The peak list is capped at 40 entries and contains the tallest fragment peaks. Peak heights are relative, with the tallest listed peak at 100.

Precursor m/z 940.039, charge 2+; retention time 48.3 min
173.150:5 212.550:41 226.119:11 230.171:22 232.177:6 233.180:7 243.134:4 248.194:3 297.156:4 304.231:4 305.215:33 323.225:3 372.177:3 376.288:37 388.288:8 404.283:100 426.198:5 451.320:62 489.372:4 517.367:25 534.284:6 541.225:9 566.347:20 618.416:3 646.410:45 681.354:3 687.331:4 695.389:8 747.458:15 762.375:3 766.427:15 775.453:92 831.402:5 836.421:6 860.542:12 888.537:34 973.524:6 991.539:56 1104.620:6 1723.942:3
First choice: (tmtpro)-VIEEIPQAEDK(tmtpro)
Probability: 99%
PTMs: a TMTpro tag on the N-terminus and a TMTpro tag on K11
Chemical formula: C71[13C]14H141N15[15N]4O27
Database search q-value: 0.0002
Order not shown by the fragments: P6-Q7
Peak labels: 451.320 [y1], 566.347 [y2], 695.389 [y3], 766.427 [y4], 991.539 [y6], 1104.620 [y7], 404.283 [b1], 517.367 [b2], 646.410 [b3], 775.453 [b4], 888.537 [b5], 973.524 [y6-H2O], 376.288 [a1], 489.372 [a2], 618.416 [a3], 747.458 [a4], 860.542 [a5], 226.119 [int PQ], 243.134 [int IE], 297.156 [int PQA], 372.177 [int IEE], 426.198 [int PQAE], 541.225 [int PQAED], 305.215 [tag ion]

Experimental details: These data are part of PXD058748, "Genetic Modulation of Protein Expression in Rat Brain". The sample was taken from Rattus norvegicus. Sample details: material: whole brain. Enzymatic digestion was performed using trypsin. Spectra were recorded on Orbitrap Fusion using HCD fragmentation.